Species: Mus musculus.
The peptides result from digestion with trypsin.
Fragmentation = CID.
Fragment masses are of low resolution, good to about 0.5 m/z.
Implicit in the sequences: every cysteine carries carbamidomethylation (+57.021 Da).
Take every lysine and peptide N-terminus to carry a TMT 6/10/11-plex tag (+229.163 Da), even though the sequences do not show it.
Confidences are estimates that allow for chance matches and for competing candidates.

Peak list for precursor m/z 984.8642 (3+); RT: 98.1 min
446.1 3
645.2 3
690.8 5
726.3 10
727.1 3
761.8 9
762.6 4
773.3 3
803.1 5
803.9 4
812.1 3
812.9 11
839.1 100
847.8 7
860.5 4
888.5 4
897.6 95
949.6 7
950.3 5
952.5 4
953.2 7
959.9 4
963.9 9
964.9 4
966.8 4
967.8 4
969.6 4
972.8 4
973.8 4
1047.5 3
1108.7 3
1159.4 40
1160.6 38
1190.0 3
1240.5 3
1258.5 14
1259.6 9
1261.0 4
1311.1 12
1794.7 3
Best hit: SVLPGVGDAAAAAAAATAVPAMSQAQLGTR, fairly high, 90%
Explained intensity: 71%; Backbone bonds with an ion: 11 of 29; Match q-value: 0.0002; Source protein: G protein-coupled receptor 88 (Gpr88, Q9EPB7); Position in protein: 349-378; Species: Mus musculus; Precursor neutral mass: 2951.571 Da
Peak labels: y4 at 446.1; y6 at 645.2; b15^2 at 726.3; b16^2 at 761.8; y7 at 773.3; b17^2 at 812.9; b18-H2O^2 or b7 at 839.1; b18^2 at 847.8; y8 at 860.5; b19-H2O^2 at 888.5; b19^2 at 897.6; y11 at 1159.4; b25^2 at 1190.0; y12-H2O at 1240.5; y12 at 1258.5; y12 13C at 1259.6; b27^2 at 1311.1